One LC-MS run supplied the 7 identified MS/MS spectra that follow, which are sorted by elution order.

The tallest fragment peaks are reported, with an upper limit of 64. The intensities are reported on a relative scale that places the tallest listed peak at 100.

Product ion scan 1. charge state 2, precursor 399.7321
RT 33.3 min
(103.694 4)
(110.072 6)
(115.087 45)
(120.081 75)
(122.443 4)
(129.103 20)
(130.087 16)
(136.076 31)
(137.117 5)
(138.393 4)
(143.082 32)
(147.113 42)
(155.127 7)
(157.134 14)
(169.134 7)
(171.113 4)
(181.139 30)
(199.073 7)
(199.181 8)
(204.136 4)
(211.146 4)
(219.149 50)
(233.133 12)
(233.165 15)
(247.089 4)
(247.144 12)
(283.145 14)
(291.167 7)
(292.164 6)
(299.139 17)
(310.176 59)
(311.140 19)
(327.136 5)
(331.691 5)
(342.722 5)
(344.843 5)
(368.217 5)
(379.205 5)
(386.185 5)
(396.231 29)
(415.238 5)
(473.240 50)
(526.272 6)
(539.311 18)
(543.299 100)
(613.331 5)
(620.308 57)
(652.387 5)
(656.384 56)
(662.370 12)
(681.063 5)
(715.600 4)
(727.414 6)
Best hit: AALFNTR[Label:13C(6)] (high)
Molecular formula: C29[13C]6H57N11O10 | Matched intensity: 39% | Protein: Exosome complex component RRP42 (EXOSC7, Q15024)
Labelled peaks: 115.09 a2, 120.08 imm F, 143.08 b2, 181.14 y1, 379.21 y3-NH3, 396.23 y3, 526.27 y4-NH3, 543.30 y4, 656.38 y5, 727.41 y6

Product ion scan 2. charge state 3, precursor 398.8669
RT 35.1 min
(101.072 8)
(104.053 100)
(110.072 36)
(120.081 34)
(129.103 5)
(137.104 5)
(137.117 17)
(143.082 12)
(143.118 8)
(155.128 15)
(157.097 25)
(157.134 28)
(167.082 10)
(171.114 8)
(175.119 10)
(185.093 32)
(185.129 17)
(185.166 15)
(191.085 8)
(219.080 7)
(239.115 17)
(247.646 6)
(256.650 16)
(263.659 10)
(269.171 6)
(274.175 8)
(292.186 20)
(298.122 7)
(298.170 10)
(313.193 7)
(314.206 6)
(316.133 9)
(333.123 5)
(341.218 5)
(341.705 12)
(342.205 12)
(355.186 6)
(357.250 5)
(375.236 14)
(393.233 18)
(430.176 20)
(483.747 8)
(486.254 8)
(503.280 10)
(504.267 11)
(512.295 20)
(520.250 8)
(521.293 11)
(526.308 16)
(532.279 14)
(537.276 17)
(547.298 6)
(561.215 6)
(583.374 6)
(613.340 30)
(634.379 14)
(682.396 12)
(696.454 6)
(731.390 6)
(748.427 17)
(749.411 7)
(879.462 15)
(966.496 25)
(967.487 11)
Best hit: MPSMNIQTHK[Label:13C(6)15N(2)] (high)
Molecular formula: C43[13C]6H83N13[15N]2O15S2 | Matched intensity: 45% | Protein: Neuroblast differentiation-associated protein AHNAK (AHNAK, Q09666)
Labelled peaks: 101.07 imm Q, 104.05 imm M, 110.07 imm H, 137.12 y1-H2O, 155.13 y1, 274.18 y2-H2O, 292.19 y2, 298.12 b3-H2O, 316.13 b3, 333.12 internal-SMN, 355.19 y9³⁺, 393.23 y3, 430.18 internal-PSMN, 483.75 y8²⁺, 503.28 y4-H2O, 504.27 y4-NH3, 521.29 y4, 532.28 y9²⁺, 561.22 b5, 634.38 y5, 731.39 y6-NH3, 748.43 y6, 879.46 y7, 966.50 y8

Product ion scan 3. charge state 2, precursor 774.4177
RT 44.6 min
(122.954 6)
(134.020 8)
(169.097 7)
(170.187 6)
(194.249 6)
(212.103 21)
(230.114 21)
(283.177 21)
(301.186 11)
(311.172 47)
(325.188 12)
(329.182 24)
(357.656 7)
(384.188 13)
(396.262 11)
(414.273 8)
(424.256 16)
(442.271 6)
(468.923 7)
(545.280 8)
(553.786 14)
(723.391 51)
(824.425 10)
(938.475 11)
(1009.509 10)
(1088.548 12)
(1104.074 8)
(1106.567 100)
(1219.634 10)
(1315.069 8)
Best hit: GATVLPANTPGNVGSGK[Label:13C(6)15N(2)] (fairly high)
Molecular formula: C59[13C]6H110N18[15N]2O23 | Matched intensity: 80% | Protein: Oxysterol-binding protein 1 (OSBP, P22059)
Labelled peaks: 169.10 internal-PA, 212.10 b3-H2O, 230.11 b3, 301.19 a4, 311.17 b4-H2O, 329.18 b4, 384.19 internal-PANT, 414.27 a5, 424.26 b5-H2O, 442.27 b5, 545.28 y12-NH3²⁺, 553.79 y12²⁺, 723.39 y8, 824.43 y9, 938.48 y10, 1009.51 y11, 1088.55 y12-H2O, 1106.57 y12, 1219.63 y13

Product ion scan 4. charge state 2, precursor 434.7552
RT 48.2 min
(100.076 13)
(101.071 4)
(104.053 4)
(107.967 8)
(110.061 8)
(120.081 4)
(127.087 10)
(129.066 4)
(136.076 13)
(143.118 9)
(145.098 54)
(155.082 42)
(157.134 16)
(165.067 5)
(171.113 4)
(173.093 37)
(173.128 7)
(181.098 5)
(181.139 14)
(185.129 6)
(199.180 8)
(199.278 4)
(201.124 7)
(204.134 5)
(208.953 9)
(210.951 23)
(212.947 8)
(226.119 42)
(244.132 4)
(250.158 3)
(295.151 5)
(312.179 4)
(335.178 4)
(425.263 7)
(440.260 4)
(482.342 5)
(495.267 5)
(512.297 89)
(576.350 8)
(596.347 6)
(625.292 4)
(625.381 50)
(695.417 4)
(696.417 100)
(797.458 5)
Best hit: ATAISLMR[Label:13C(6)] (high)
Molecular formula: C30[13C]6H67N11O11S | Matched intensity: 73% | Protein: Transcription elongation factor SPT5 (SUPT5H, O00267)
Labelled peaks: 104.05 imm M, 145.10 a2, 155.08 b2-H2O, 157.13 internal-AI-CO, 173.09 b2, 173.13 internal-IS-CO, 181.14 y1, 185.13 internal-AI, 201.12 internal-IS, 226.12 b3-H2O, 244.13 b3, 295.15 y2-NH3, 312.18 y2, 425.26 y3, 495.27 y4-NH3, 512.30 y4, 625.38 y5, 696.42 y6, 797.46 y7

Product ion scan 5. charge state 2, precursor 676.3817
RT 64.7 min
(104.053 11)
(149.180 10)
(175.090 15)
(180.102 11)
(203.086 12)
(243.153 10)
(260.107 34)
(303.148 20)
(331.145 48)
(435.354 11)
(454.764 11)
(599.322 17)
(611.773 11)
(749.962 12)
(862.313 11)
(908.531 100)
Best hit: MAGAIPLVTAGSQK[Label:13C(6)15N(2)] (fairly high)
Molecular formula: C52[13C]6H102N14[15N]2O18S | Matched intensity: 78% | Protein: Quinone oxidoreductase PIG3 (TP53I3, Q53FA7)
Labelled peaks: 104.05 imm M, 175.09 a2, 203.09 b2, 260.11 b3, 303.15 a4, 331.15 b4, 454.76 y9²⁺, 599.32 y6, 908.53 y9

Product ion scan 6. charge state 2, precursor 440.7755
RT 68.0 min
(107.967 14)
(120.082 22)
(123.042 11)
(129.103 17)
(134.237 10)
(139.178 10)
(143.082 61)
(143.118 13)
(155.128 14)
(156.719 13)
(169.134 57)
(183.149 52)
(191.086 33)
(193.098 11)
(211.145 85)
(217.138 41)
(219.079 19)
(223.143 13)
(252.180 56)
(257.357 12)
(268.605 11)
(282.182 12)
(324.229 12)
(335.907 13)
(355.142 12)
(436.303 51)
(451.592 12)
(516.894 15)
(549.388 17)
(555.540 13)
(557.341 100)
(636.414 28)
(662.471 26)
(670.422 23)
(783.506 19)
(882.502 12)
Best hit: SMLLLAPK[Label:13C(6)15N(2)] (high)
Molecular formula: C34[13C]6H73N7[15N]2O10S | Matched intensity: 24% | Protein: N-terminal kinase-like protein (SCYL1, Q96KG9)
Labelled peaks: 155.13 y1, 191.09 a2, 219.08 b2, 252.18 y2, 282.18 internal-LAP, 436.30 y4, 549.39 y5, 662.47 y6

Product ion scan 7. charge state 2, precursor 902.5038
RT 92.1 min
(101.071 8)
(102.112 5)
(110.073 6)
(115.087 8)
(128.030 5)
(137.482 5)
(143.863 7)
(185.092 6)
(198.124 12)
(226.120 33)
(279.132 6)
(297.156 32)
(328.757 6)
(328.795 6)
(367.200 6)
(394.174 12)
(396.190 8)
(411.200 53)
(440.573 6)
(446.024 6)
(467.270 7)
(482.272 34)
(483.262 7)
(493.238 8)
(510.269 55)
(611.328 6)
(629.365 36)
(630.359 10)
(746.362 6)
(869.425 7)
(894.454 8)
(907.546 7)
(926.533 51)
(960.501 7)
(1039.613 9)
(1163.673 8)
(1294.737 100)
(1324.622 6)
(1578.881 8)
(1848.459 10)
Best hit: PQANVPSALPSLPAGSGLK (fairly high)
Molecular formula: C80H134N22O25 | Matched intensity: 73% | Protein: Craniofacial development protein 1 (CFDP1, Q9UEE9)
Labelled peaks: 101.07 imm Q, 185.09 internal-PS, 198.12 a2, 226.12 b2, 297.16 b3, 394.17 b4-NH3, 411.20 b4, 482.27 a5, 493.24 b5-NH3, 510.27 b5, 629.37 y7, 926.53 y10, 1039.61 y11, 1294.74 y14, 1578.88 y17

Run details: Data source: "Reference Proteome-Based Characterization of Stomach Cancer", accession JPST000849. This one is from Homo sapiens. Proteins were subjected to digestion with trypsin. Spectra from Q Exactive, fragmentation method HCD.